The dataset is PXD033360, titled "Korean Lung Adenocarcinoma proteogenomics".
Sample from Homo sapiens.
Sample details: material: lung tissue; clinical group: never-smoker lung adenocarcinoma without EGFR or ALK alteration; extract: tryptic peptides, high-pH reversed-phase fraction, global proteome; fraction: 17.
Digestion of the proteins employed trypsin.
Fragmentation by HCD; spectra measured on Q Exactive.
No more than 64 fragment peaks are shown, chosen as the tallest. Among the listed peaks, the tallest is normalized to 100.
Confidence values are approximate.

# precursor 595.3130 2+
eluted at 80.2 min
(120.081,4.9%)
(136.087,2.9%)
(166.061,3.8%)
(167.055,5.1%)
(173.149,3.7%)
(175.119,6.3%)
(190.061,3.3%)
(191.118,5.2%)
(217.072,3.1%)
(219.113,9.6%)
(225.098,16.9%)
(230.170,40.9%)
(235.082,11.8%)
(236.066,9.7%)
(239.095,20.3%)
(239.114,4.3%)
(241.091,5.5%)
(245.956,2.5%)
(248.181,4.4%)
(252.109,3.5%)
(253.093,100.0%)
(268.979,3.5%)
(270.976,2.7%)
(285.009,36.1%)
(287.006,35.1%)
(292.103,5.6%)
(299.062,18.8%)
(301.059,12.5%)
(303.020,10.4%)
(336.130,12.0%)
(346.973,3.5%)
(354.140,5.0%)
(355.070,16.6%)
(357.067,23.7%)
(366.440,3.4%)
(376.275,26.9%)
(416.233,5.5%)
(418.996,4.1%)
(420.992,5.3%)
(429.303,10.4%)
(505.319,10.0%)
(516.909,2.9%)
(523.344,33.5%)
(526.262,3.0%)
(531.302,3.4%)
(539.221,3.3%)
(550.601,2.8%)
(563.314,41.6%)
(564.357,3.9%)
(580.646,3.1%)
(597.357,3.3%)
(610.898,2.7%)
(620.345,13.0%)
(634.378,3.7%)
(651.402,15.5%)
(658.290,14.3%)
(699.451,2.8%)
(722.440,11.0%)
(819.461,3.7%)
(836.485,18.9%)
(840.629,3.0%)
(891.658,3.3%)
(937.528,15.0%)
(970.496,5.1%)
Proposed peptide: DHTNAQFK(tmt), 0.99
Mods: a TMT 6/10/11-plex tag on K8 | Chemical formula: C49[13C]4H81N14[15N]O16 | Matched intensity: 44% | Backbone bonds with an ion: 6 of 7 | Protein's organism: Homo sapiens | Observed mass: 1188.611 Da
Ions assigned: imm(F) = 120.08 | a2 = 225.10 | tag ion = 230.17 | b2-H2O = 235.08 | b2 = 253.09 | b3-H2O = 336.13 | b3 = 354.14 | y1 = 376.28 | y2 = 523.34 | b5 = 539.22 | y3-NH3 = 634.38 | y3 = 651.40 | y4 = 722.44 | y5-NH3 = 819.46 | y5 = 836.49 | y6 = 937.53